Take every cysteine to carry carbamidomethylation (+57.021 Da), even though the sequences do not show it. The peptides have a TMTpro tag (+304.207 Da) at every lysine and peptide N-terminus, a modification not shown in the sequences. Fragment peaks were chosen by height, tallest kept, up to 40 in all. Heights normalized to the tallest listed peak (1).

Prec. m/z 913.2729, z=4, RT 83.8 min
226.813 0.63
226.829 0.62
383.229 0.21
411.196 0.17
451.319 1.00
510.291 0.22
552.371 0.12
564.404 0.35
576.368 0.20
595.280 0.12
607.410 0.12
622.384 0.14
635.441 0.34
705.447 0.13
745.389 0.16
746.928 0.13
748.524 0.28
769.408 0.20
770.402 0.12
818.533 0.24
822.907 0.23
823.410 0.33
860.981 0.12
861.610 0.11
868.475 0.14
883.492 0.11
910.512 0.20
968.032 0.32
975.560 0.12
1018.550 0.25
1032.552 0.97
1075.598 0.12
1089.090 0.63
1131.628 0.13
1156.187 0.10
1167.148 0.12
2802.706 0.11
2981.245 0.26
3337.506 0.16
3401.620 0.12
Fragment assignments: 451.319 = y1; 564.404 = y2; 635.441 = y3; 748.524 = y4; 861.610 = y5; 576.368 = b5²⁺; 746.928 = b8²⁺; 860.981 = b10²⁺; 910.512 = b11²⁺; 968.032 = b12²⁺; 1032.552 = b13²⁺; 1089.090 = b14²⁺; 411.196 = PGQQ internal
Hits: {"SLVDKPEN[Deamidated]VEVDEIPGQQTTLLALK": "good, 95%"}
Elemental formula: C144[13C]21H276N32[15N]6O52
Calculated monoisotopic mass: 3649.0647 Da
Error: -0.6 ppm
Explained intensity: 47%
Source protein: RNA-binding protein KhpA (khpA, Q6ML95)
Taxon: Bdellovibrio bacteriovorus
Observed mass: 3649.062 Da
Residues whose order the peaks leave open: S1-K5, P6-N8, V9-E10, P15-T20

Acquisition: The digesting enzyme was trypsin. Mass spectrometer used: Orbitrap Fusion Lumos.